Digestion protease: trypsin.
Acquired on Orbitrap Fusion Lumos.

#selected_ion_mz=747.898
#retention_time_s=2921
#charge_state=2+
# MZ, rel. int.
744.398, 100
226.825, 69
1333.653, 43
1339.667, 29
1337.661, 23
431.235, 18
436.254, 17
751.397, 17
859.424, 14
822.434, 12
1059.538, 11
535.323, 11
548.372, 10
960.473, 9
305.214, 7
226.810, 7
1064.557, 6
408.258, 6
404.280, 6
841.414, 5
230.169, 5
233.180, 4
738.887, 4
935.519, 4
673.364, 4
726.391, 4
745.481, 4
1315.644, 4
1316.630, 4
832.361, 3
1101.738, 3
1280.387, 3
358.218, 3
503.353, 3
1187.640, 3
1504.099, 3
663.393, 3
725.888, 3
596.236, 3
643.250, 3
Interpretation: [+304.2071]-MVTN[+0.9840]AIEGAQR
Estimated probability: 99%
Elemental formula: C56[13C]7H108N16[15N]2O21S
Calculated monoisotopic mass: 1493.7833 Da
Backbone bonds with an ion: 7 of 10
From protein: Protein translocase subunit SecA (secA, Q6MR29)
Location: 609-619
Taxon: Bdellovibrio bacteriovorus
Precursor neutral mass: 1493.781 Da
Order not shown by the fragments: G8-R11
Peak identities: y4 (431.235) | y6 (673.364) | y7 (744.398) | y8 (859.424) | y9 (960.473) | y10 (1059.538) | b1 (436.254) | b2 (535.323) | b4 (751.397) | b5 (822.434) | b6 (935.519) | b7 (1064.557) | y7-H2O (726.391) | y8-H2O (841.414) | a1 (408.258) | prec-H2O++ (738.887) | cleaved tag (305.214)